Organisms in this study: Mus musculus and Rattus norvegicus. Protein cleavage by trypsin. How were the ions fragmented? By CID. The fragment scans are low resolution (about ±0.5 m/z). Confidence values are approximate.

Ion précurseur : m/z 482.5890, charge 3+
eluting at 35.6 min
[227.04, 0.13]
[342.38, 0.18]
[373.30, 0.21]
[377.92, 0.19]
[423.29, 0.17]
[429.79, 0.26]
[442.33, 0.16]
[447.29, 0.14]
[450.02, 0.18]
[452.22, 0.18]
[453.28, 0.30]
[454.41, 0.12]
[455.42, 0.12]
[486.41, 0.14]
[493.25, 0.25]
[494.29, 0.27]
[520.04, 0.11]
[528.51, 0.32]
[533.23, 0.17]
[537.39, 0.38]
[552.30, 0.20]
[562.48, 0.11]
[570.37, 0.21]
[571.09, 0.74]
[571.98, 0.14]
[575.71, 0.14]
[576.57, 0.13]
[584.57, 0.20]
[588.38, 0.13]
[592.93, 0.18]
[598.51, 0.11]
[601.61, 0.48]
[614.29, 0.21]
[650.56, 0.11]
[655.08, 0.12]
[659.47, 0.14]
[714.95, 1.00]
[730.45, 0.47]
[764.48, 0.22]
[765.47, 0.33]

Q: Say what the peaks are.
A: 373.30 y3 or b3, 423.29 b7^2+, 429.79 y7^2+, 486.41 y4, 528.51 b9-H2O^2+ or y9-H2O^2+, 537.39 y9^2+ or b9^2+, 570.37 b5-H2O, 588.38 b5, 601.61 y5, 650.56 b11^2+ or y11-H2O^2+, 659.47 y11^2+, 730.45 y6

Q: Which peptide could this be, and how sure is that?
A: {"QDENTKEDILLK": "high"}

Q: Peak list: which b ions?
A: b5 and b7.

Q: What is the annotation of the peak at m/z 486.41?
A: The identity of the m/z 486.41 peak is y4: the last 4 residues (ILLK), charge 1+.